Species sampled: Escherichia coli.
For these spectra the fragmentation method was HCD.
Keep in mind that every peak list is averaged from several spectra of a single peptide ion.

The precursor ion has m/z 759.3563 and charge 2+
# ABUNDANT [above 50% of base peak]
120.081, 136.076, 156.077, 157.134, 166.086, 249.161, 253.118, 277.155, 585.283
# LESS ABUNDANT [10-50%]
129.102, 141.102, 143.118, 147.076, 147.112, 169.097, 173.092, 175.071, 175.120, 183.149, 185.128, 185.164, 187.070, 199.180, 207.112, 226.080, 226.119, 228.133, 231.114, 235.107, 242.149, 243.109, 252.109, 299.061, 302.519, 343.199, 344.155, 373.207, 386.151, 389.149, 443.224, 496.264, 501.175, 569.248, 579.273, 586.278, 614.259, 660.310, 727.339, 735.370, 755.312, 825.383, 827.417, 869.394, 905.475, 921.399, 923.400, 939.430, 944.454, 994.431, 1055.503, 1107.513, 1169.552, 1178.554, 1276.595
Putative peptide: ALGEMSVHNPAASSF
How sure: 99%
Modified residues: none
Molecular formula: C65H100N18O22S
Monoisotopic mass: 1516.6980 Da
Matched intensity: 23%
Bond coverage: 8 of 14
Protein: Proline-specific permease ProY (proY, P0AAE2)
Residues: 61-75
Order not shown by the fragments: A1-L2, E4-H8, P10-A11
Marked peaks:
m/z 120.081: imm(F)
m/z 157.134: a2
m/z 166.086: y1
m/z 185.128: b2
m/z 235.107: y2-H2O
m/z 242.149: b3
m/z 253.118: y2
m/z 579.273: y6
m/z 825.383: b8
m/z 939.430: b9
m/z 1107.513: b11
m/z 1178.554: b12